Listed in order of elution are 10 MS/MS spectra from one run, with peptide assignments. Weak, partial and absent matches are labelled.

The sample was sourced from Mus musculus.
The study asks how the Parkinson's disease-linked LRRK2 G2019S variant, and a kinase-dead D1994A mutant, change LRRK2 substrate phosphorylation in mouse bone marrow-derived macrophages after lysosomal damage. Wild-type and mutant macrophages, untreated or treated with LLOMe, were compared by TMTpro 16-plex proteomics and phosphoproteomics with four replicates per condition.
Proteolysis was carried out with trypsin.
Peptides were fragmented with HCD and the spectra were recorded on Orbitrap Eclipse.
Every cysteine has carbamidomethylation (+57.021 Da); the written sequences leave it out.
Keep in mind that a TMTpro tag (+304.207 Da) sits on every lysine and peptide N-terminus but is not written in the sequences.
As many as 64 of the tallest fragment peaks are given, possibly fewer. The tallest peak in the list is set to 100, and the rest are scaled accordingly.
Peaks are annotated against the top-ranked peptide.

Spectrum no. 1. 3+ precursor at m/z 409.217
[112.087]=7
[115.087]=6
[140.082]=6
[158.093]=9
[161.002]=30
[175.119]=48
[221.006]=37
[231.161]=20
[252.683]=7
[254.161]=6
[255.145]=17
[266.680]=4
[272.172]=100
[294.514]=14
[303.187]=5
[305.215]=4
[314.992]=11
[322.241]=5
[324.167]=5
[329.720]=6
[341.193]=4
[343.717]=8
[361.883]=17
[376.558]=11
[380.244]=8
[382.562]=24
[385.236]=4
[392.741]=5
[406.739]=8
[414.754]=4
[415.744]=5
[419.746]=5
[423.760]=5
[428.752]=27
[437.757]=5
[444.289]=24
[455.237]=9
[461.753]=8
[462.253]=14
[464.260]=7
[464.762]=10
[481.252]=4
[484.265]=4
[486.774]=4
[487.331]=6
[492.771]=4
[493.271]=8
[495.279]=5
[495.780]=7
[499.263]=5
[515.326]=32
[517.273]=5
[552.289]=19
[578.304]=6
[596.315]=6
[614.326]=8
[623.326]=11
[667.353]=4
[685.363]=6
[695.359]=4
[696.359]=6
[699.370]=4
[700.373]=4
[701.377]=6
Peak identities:
m/z 112.087: imm(R-NH3)
m/z 158.093: y1-NH3+
m/z 175.119: y1+
m/z 231.161: b1++
m/z 254.161: y2-H2O+
m/z 255.145: y2-NH3+
m/z 266.680: b2++
m/z 272.172: y2+
m/z 305.215: whole tag
m/z 341.193: y3-H3PO4+
m/z 343.717: b4++
m/z 376.558: precursor-H3PO4+++
m/z 385.236: b5-H2O++
m/z 428.752: b6-H3PO4++
m/z 499.263: y5-H3PO4+
m/z 515.326: b2-NH3+
m/z 596.315: y6-H3PO4+
m/z 667.353: y7-H3PO4+
Proposed peptides:
  RAPGTS[+79.9663]PR (90%)
  RAPGT[+79.9663]SPR (5%)
Positional isomers that this scan does not fully resolve.

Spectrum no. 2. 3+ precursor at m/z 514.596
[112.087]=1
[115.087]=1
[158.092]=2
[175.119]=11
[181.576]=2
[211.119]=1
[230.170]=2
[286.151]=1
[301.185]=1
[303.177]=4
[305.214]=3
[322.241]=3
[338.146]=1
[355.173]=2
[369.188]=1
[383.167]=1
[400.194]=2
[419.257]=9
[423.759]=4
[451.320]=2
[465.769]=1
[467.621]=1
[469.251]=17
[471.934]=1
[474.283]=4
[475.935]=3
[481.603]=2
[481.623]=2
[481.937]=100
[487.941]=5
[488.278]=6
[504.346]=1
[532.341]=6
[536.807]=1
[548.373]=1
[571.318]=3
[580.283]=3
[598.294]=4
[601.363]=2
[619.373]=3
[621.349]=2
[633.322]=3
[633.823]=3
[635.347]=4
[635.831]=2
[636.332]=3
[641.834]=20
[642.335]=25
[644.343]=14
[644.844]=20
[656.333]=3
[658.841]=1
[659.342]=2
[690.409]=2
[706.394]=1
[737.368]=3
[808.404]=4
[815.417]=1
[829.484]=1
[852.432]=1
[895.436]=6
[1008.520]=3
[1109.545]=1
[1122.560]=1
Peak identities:
m/z 112.087: imm(R-NH3)
m/z 158.092: y1-NH3+
m/z 175.119: y1+
m/z 286.151: y2-NH3+
m/z 303.177: y2+
m/z 305.214: whole tag
m/z 419.257: b1+
m/z 423.759: b5++
m/z 469.251: y4-H3PO4+
m/z 481.937: precursor-H3PO4+++
m/z 488.278: b6++
m/z 504.346: a2+
m/z 532.341: b2+
m/z 536.807: b7++
m/z 571.318: b8-H3PO4++
m/z 598.294: y5-H3PO4+
m/z 601.363: b3-H2O+
m/z 619.373: b3+
m/z 635.347: b9-H3PO4++
m/z 690.409: b4+
m/z 829.484: b5-NH3+
Proposed peptides:
  NLSAREPS[+79.9663]QR (99%)

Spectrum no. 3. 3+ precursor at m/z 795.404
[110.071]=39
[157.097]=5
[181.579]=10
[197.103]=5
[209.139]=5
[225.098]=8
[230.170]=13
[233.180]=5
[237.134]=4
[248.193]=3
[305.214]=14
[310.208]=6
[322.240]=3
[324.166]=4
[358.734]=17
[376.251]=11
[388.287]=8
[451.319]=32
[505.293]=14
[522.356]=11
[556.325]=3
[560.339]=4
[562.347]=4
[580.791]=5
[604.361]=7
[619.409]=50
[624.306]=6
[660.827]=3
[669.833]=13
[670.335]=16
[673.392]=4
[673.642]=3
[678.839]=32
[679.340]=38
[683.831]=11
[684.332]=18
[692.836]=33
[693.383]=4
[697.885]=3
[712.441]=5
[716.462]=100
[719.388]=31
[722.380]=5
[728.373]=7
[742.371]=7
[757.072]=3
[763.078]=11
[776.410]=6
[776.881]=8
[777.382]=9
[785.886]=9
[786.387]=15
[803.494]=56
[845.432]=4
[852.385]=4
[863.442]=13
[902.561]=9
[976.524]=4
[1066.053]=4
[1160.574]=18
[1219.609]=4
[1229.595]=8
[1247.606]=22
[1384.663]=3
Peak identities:
m/z 110.071: imm(H)
m/z 197.103: internal SH-CO
m/z 209.139: internal HV-CO
m/z 225.098: internal SH
m/z 237.134: internal HV
m/z 305.214: whole tag
m/z 310.208: y3++
m/z 324.166: internal SHV
m/z 358.734: y4++
m/z 376.251: b1+
m/z 451.319: y1+
m/z 505.293: b2+
m/z 522.356: y2+
m/z 604.361: b3+
m/z 619.409: y3+
m/z 692.836: b11-H3PO4++
m/z 716.462: y4+
m/z 719.388: b4+
m/z 742.371: b12-H3PO4++
m/z 776.410: b5+
m/z 785.886: b13-H3PO4++
m/z 786.387: b13-H3PO4++ 13C
m/z 803.494: y5+
m/z 845.432: b6-H2O+
m/z 863.442: b6+
m/z 902.561: y6+
m/z 976.524: b7+
m/z 1160.574: b9-H3PO4+
m/z 1247.606: b10-H3PO4+
m/z 1384.663: b11-H3PO4+
Proposed peptides:
  AEVDGSLS[+79.9663]DSHVSPPAK (95%)

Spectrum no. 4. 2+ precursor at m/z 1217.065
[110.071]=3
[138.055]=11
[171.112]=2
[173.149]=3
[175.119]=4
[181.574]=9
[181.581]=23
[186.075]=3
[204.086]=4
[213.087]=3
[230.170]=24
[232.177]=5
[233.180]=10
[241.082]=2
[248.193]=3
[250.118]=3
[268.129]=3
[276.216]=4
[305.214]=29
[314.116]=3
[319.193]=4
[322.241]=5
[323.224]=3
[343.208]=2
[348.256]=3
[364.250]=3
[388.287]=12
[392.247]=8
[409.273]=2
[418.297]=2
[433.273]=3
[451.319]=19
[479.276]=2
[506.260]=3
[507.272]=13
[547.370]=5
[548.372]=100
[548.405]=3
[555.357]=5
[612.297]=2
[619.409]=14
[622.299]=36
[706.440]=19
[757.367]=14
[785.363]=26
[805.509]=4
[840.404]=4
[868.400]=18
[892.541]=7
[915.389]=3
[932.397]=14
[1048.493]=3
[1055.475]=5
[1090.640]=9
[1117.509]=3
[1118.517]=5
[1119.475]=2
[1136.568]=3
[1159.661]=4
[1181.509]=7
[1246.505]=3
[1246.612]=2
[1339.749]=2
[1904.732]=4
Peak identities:
m/z 305.214: whole tag
m/z 364.250: a1+
m/z 392.247: b1+
m/z 451.319: y1+
m/z 479.276: a2+
m/z 507.272: b2+
m/z 548.372: y2+
m/z 619.409: y3+
m/z 622.299: b3+
m/z 706.440: y4+
m/z 757.367: a4+
m/z 785.363: b4+
m/z 805.509: y5+
m/z 868.400: b5-CH4SO+
m/z 892.541: y6+
m/z 932.397: b5+
m/z 1090.640: y8+
m/z 1159.661: y9-H3PO4+
Proposed peptides:
  SDDYM[+15.9949]PM[+15.9949]S[+79.9663]PTSVSAPK (99%)

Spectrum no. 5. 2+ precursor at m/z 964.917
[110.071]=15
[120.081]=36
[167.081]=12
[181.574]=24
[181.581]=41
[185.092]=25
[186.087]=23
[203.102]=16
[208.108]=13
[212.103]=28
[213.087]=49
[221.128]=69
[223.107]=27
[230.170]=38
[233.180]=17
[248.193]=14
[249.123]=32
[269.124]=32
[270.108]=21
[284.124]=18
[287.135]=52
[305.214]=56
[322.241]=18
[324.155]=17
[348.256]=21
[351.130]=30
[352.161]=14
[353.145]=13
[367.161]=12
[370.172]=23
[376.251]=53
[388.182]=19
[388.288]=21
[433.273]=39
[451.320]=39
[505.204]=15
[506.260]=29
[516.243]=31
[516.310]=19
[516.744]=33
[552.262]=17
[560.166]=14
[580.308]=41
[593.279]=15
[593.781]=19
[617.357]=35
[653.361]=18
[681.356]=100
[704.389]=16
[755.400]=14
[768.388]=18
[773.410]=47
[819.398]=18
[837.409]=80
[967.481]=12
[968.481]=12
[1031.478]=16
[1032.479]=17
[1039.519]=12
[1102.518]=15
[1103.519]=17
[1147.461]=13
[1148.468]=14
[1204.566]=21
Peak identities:
m/z 120.081: imm(F)
m/z 223.107: y2+
m/z 269.124: internal TGQ-H2O
m/z 284.124: internal PDA
m/z 287.135: internal TGQ
m/z 305.214: whole tag
m/z 324.155: y3+
m/z 348.256: a1+
m/z 376.251: b1+
m/z 388.182: internal TTGQ
m/z 433.273: b2+
m/z 516.310: b3-CH4SO+
m/z 580.308: b3+
m/z 617.357: b4-CH4SO+
m/z 653.361: a4+
m/z 681.356: b4+
m/z 704.389: b5-CH4SO+
m/z 768.388: b5+
m/z 837.409: b6-H3PO4+
m/z 1147.461: b8+
m/z 1148.468: b8+ 13C
Proposed peptides:
  AGM[+15.9949]TSS[+79.9663]PDATTGQTFG (95%)

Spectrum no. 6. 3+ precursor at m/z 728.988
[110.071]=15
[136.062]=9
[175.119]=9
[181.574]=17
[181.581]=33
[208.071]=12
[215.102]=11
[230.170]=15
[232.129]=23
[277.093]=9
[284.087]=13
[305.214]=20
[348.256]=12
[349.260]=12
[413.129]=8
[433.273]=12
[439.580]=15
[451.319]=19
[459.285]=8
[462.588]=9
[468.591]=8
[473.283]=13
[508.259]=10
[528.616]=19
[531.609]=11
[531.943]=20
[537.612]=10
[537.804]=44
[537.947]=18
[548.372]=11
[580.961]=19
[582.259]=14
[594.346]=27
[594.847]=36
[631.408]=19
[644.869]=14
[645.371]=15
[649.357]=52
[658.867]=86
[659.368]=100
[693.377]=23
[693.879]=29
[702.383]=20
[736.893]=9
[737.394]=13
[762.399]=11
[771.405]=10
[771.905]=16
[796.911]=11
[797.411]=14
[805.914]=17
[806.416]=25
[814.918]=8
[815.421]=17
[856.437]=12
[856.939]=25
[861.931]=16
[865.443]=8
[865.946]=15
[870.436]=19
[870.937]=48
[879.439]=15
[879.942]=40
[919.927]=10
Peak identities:
m/z 110.071: imm(H)
m/z 215.102: y2-NH3+
m/z 232.129: y2+
m/z 305.214: whole tag
m/z 473.283: b5++
m/z 537.804: b6++
m/z 594.346: b7++
m/z 594.847: b7++ 13C
m/z 658.867: b8++
m/z 659.368: b8++ 13C
m/z 693.377: b9-H2O++
m/z 693.879: b9-H2O++ 13C
m/z 702.383: b9++
m/z 736.893: b10-H3PO4++
m/z 737.394: b10-H3PO4++ 13C
Proposed peptides:
  FRISHELESS[+79.9663]SS[+79.9663]EVN (30%)
  FRISHELESS[+79.9663]S[+79.9663]SEVN (20%)
  FRISHELES[+79.9663]SSS[+79.9663]EVN (20%)
  FRISHELES[+79.9663]SS[+79.9663]SEVN (15%)
Positional isomers that this scan does not fully resolve.

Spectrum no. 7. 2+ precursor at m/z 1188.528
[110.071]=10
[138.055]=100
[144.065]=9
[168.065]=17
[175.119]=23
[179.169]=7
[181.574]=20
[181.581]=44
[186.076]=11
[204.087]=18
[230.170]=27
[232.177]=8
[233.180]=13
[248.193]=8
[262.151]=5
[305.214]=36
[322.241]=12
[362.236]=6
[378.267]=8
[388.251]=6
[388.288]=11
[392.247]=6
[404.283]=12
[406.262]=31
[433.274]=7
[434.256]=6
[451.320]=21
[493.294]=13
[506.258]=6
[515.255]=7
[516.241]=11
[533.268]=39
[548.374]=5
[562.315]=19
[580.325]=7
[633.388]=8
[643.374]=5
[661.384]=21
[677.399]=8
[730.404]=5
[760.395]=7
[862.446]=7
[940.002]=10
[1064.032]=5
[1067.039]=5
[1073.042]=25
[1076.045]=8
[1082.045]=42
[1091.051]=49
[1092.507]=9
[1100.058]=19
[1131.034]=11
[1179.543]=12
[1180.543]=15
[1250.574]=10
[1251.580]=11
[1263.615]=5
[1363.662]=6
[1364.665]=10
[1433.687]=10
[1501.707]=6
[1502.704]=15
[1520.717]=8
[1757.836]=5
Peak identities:
m/z 175.119: y1+
m/z 262.151: y2+
m/z 305.214: whole tag
m/z 378.267: a1+
m/z 406.262: b1+
m/z 493.294: b2+
m/z 515.255: y5-H2O+
m/z 516.241: y5-NH3+
m/z 533.268: y5+
m/z 562.315: b3-H2O+
m/z 580.325: b3+
m/z 661.384: b4-H2O+
m/z 760.395: y8+
m/z 1092.507: y11+
m/z 1179.543: y12+
m/z 1180.543: y12+ 13C
m/z 1250.574: y13+
m/z 1251.580: y13+ 13C
m/z 1363.662: y14+
m/z 1364.665: y14+ 13C
Proposed peptides:
  TSSVS[+79.9663]S[+79.9663]LASACTGGIPSSSR (65%)
  TSS[+79.9663]VSS[+79.9663]LASACTGGIPSSSR (15%)
  TSS[+79.9663]VS[+79.9663]SLASACTGGIPSSSR (15%)
Positional isomers that this scan does not fully resolve.

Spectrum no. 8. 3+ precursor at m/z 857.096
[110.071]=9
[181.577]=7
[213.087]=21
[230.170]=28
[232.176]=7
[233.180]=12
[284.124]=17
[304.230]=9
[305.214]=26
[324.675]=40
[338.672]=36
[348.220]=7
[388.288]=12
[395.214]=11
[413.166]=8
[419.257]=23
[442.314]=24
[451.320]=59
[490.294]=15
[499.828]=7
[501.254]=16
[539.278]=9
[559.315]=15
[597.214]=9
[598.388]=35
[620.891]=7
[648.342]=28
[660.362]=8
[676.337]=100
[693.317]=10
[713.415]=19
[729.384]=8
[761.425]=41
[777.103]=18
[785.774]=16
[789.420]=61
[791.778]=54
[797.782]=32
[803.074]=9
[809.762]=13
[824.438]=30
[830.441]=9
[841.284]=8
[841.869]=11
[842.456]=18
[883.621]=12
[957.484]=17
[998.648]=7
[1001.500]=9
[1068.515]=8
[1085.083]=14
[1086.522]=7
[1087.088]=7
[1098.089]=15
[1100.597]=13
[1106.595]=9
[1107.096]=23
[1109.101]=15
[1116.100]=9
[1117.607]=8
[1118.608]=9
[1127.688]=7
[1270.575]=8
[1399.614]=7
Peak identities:
m/z 305.214: whole tag
m/z 419.257: b1+
m/z 442.314: y2++
m/z 451.320: y1+
m/z 490.294: b2+
m/z 499.828: y3++
m/z 559.315: b3-H3PO4+
m/z 620.891: y5++
m/z 660.362: b4-H3PO4+
m/z 824.438: precursor-H3PO4+++
m/z 883.621: y2+
m/z 998.648: y3+
m/z 1127.688: y4+
Proposed peptides:
  NAS[+79.9663]TS[+79.9663]FQELEDKK (80%)
  NAST[+79.9663]S[+79.9663]FQELEDKK (15%)
Positional isomers that this scan does not fully resolve.

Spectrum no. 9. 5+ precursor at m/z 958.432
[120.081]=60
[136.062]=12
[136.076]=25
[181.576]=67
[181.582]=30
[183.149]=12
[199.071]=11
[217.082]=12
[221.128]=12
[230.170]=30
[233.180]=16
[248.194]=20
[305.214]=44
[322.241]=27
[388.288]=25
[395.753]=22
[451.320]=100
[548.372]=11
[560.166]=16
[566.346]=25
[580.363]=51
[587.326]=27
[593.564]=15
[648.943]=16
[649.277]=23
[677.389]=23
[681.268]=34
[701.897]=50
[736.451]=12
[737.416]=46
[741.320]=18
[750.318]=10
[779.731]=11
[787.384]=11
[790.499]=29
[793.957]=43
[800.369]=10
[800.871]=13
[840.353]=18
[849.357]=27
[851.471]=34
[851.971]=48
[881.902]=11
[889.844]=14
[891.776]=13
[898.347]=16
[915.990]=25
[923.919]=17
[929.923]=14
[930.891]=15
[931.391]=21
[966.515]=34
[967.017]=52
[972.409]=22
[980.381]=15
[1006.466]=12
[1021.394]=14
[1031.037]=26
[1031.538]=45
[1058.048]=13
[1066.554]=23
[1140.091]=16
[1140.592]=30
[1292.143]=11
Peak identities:
m/z 120.081: imm(F)
m/z 136.076: imm(Y)
m/z 199.071: internal TD-H2O
m/z 217.082: internal TD
m/z 305.214: whole tag
m/z 395.753: y4++
m/z 451.320: y1+
m/z 580.363: y2+
m/z 677.389: b3+
m/z 701.897: y9++
m/z 737.416: y10++
m/z 741.320: b10-H3PO4++
m/z 790.499: y4+
m/z 793.957: y11++
m/z 849.357: b12-H3PO4++
m/z 851.471: y12++
m/z 851.971: y12++ 13C
m/z 898.347: b12++
m/z 915.990: y13++
m/z 930.891: b13-H3PO4++
m/z 931.391: b13-H3PO4++ 13C
m/z 966.515: y14++
m/z 967.017: y14++ 13C
m/z 1021.394: b14-H2O++
m/z 1031.037: y15++
m/z 1031.538: y15++ 13C
m/z 1058.048: y16-NH3++
m/z 1066.554: y16++
m/z 1140.091: y17++
m/z 1140.592: y17++ 13C
Proposed peptides:
  RTDS[+79.9663]THS[+79.9663]SNESEYTFSSEFAETEDIAPRTEEPIEK (15%)
  RTDS[+79.9663]T[+79.9663]HSSNESEYTFSSEFAETEDIAPRTEEPIEK (15%)
  RTDST[+79.9663]HS[+79.9663]SNESEYTFSSEFAETEDIAPRTEEPIEK (15%)
  RTDS[+79.9663]THSS[+79.9663]NESEYTFSSEFAETEDIAPRTEEPIEK (10%)
Positional isomers that this scan does not fully resolve.

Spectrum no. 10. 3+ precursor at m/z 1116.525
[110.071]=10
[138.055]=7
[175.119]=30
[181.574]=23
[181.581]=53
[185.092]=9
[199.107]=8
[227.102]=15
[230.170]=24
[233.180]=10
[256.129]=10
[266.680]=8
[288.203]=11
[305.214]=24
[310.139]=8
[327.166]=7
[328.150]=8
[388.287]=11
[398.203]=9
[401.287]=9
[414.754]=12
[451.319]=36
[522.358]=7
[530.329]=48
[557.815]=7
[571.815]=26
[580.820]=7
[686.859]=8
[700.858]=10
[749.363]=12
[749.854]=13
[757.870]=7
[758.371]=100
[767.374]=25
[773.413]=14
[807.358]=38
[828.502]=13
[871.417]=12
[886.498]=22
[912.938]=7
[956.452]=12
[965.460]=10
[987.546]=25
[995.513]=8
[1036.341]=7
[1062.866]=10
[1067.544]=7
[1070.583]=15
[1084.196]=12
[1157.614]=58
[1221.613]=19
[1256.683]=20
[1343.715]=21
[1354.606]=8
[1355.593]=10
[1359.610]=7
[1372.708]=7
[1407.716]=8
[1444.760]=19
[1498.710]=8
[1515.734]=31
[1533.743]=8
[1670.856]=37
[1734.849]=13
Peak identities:
m/z 175.119: y1+
m/z 199.107: internal PE-CO
m/z 227.102: internal PE
m/z 266.680: b2++
m/z 288.203: y2+
m/z 305.214: whole tag
m/z 310.139: internal PET-H2O
m/z 328.150: internal PET
m/z 401.287: y3+
m/z 414.754: b5-H3PO4++
m/z 530.329: y4+
m/z 571.815: b8-H3PO4++
m/z 700.858: b10-H3PO4++
m/z 758.371: b11-H3PO4++
m/z 773.413: y6+
m/z 807.358: b11++
m/z 828.502: b5-H3PO4+
m/z 871.417: b13-H3PO4++
m/z 886.498: y7+
m/z 965.460: b15-H3PO4++
m/z 987.546: y8+
m/z 1070.583: y9-CH4SO+
m/z 1157.614: y10-CH4SO+
m/z 1221.613: y10+
m/z 1256.683: y11-CH4SO+
m/z 1343.715: y12-CH4SO+
m/z 1359.610: y24-H3PO4++
m/z 1407.716: y12+
m/z 1444.760: y13-CH4SO+
m/z 1515.734: b11-H3PO4+
m/z 1670.856: y15-CH4SO+
m/z 1734.849: y15+
Proposed peptides:
  ARLNS[+79.9663]ANEEEDPETSVSM[+15.9949]TLQDEILR (99%)